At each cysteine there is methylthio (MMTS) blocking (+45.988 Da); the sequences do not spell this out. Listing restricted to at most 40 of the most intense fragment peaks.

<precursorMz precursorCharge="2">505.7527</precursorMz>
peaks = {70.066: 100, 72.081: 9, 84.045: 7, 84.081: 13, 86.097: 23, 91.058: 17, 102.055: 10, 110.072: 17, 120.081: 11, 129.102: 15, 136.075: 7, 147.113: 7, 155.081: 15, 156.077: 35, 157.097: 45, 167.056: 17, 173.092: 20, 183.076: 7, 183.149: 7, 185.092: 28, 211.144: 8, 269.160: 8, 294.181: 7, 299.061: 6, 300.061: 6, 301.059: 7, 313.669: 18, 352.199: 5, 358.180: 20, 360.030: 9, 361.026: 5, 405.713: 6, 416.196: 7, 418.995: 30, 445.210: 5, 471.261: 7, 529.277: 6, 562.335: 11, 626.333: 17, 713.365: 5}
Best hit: EAPSPLM[Oxidation]IH, probability 99%
Elemental formula: C44H71N11O14S; Monoisotopic mass: 1009.4903 Da; Bond coverage: 7 of 8; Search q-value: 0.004; From protein: Bromodomain-containing protein 4 (BRD4, O60885); Organism: Homo sapiens; Measured neutral mass: 1009.491 Da
Fragment assignments:
70.066: imm. P
84.045: imm. E-H2O
86.097: imm. L/I
102.055: a1
110.072: imm. H
156.077: y1
157.097: int. PS-CO
173.092: a2
183.076: b2-H2O
183.149: int. PL-CO
185.092: int. PS
211.144: int. PL
269.160: y2
313.669: y5(2+)
352.199: y3-CH4SO
358.180: int. PLM[Oxidation]
405.713: y7(2+)
416.196: y3
445.210: int. SPLM[Oxidation]
471.261: int. PLM[Oxidation]I
529.277: y4
562.335: y5-CH4SO
626.333: y5
713.365: y6

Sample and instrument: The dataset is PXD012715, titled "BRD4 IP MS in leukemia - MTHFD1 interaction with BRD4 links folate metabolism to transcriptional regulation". The sample material stems from Homo sapiens. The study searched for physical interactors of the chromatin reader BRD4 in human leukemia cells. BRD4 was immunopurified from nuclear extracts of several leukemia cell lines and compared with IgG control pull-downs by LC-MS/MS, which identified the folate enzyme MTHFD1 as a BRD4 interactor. Recorded for this sample: material: nuclear extract of leukemia cells; treatment: anti-BRD4 pull-down; extract: BRD4 immunopurification, on-bead digest. Protease used: trypsin. Measured on Q Exactive (HCD).